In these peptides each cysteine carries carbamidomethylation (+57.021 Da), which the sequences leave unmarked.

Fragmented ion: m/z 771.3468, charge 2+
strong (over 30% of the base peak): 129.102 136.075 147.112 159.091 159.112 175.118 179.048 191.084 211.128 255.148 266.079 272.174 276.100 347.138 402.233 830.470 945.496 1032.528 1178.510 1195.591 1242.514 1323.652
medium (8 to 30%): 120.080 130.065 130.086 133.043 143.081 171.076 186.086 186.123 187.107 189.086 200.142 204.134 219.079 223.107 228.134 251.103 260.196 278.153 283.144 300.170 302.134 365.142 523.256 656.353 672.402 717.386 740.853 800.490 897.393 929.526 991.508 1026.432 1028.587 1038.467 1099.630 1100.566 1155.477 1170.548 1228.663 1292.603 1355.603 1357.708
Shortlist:
1. WLSEECM(+15.99)QAIMK (0.98)
Mods: oxidation on M7; Calculated mass: 1540.6724 Da; Explained intensity: 30%; Bond coverage: 7 of 11; Residues whose order the peaks leave open: C6-I10
Interpreted peaks: 272.174 [a2]; 159.091 [imm W]; 129.102 [y1-H2O]; 1242.514 [y10]; 1178.510 [y10-CH4SO]; 147.112 [y1]; 347.138 [int. M(+15.99)QA]; 278.153 [y2]; 300.170 [b2]; 1355.603 [y11]; 897.393 [y7]; 130.086 [y1-NH3]; 133.043 [imm C(cam)]; 1026.432 [y8]; 1155.477 [y9]

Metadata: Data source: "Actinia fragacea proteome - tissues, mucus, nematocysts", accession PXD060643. The sample is from Actinia fragacea. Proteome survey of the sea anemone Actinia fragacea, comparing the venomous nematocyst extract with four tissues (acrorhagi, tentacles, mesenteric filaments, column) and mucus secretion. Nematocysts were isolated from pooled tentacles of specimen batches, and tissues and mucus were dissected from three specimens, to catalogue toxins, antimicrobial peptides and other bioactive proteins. Recorded for this sample: material: nematocysts; extract: SDT buffer protein extract, trypsin digest. The proteins were cleaved with trypsin. For these measurements the instrument was Q Exactive HF.